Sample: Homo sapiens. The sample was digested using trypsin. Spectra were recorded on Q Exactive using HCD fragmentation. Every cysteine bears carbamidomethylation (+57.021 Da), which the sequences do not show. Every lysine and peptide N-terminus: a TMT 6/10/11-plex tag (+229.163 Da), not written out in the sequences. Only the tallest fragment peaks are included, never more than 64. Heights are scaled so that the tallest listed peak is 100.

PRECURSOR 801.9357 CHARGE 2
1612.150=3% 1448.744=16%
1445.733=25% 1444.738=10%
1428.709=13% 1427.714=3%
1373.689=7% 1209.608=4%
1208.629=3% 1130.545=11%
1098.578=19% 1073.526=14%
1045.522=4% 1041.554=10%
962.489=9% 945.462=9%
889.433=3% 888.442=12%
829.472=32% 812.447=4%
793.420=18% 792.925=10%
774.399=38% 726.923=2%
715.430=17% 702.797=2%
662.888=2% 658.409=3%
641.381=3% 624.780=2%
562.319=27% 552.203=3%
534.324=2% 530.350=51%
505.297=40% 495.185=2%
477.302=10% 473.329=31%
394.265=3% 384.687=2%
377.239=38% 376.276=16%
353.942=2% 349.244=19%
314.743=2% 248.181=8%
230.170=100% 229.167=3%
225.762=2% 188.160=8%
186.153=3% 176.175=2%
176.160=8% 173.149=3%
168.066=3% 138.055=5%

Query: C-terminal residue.
Lysine (K).

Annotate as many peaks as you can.
y1 +K: 376.276
y2 +P: 473.329
y3 +G: 530.350
y4 +Q: 658.409
y5 +G: 715.430
y6 +N: 829.472
y8 +PD: 1041.554
y9 +G: 1098.578
b1 +F: 377.239
b2 +Q: 505.297
b3 +G: 562.319
b5 +PD: 774.399
b6 +N: 888.442
b7 +G: 945.462
b8 +Q: 1073.526
b9 +G: 1130.545
y4-NH3: 641.381
y6-NH3: 812.447
y10-H2O: 1208.629
a1: 349.244
a2: 477.302
a3: 534.324
a8: 1045.522
precursor-H2O^2: 792.925
precursor-NH3^2: 793.420
cleaved tag: 230.170

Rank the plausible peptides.
1. FQGPDNGQGPK 99%

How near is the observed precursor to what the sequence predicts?
The calculated m/z equals 801.9357; accordingly, the error equals +0.1 ppm.